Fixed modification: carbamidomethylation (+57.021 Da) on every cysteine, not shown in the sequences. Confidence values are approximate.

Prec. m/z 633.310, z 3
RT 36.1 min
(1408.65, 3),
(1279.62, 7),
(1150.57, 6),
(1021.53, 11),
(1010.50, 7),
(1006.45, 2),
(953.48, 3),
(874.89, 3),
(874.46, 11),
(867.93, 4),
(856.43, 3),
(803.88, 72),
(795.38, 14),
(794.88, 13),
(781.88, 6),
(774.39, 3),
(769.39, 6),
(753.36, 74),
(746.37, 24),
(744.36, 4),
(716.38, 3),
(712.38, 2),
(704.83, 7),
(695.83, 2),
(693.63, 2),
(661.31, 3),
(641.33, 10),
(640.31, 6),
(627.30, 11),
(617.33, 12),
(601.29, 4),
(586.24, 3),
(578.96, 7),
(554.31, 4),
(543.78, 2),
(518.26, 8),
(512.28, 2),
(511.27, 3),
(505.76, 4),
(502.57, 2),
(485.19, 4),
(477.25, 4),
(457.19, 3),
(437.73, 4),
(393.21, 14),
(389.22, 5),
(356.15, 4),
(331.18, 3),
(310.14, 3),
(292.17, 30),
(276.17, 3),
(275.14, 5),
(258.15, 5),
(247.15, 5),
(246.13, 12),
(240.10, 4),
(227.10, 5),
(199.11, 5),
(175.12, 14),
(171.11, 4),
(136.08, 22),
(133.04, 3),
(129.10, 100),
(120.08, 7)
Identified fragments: 120.08 [Imm-F]; 136.08 [Imm-Y]; 171.11 [int. TP-CO]; 175.12 [y1]; 199.11 [int. TP]; 227.10 [int. PE]; 258.15 [int. KE]; 275.14 [b2-NH3]; 276.17 [int. FK]; 292.17 [b2]; 356.15 [int. PEE]; 389.22 [y3]; 393.21 [b3]; 437.73 [y7++]; 457.19 [int. TPEE]; 485.19 [int. PEEE]; 502.57 [y12+++]; 511.27 [y8++]; 518.26 [y4]; 578.96 [y14+++]; 601.29 [b5-H2O]; 617.33 [y5]; 627.30 [parent-H2O+++]; 640.31 [y10++]; 695.83 [y11-H2O++]; 704.83 [y11++]; 744.36 [y12-H2O++]; 746.37 [y6]; 753.36 [y12++]; 794.88 [y13-H2O++]; 795.38 [y13-NH3++]; 803.88 [y13++]; 867.93 [y14++]; 874.46 [y7]; 1006.45 [b8-H2O]; 1021.53 [y8]; 1150.57 [y9]; 1279.62 [y10]; 1408.65 [y11]
Rank 1: YKTPEEEFKEVEVDR
Assignment confidence: very strong, 99%
PTMs: none
Monoisotopic mass: 1896.9105 Da
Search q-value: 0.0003
Protein: Collagen type XII alpha 1 chain (Col12a1, A0A0G2KAJ7)
Organism: Rattus norvegicus
Neutral mass: 1896.908 Da
Order not shown by the fragments: V13-D14

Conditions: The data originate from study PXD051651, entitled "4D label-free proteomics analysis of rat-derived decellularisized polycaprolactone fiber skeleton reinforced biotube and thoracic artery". Sample source (organism): Rattus norvegicus. Sample details: material: decellularized polycaprolactone fiber reinforced biotube. Digestion: trypsin. Instrument = Orbitrap Fusion; fragmentation = HCD.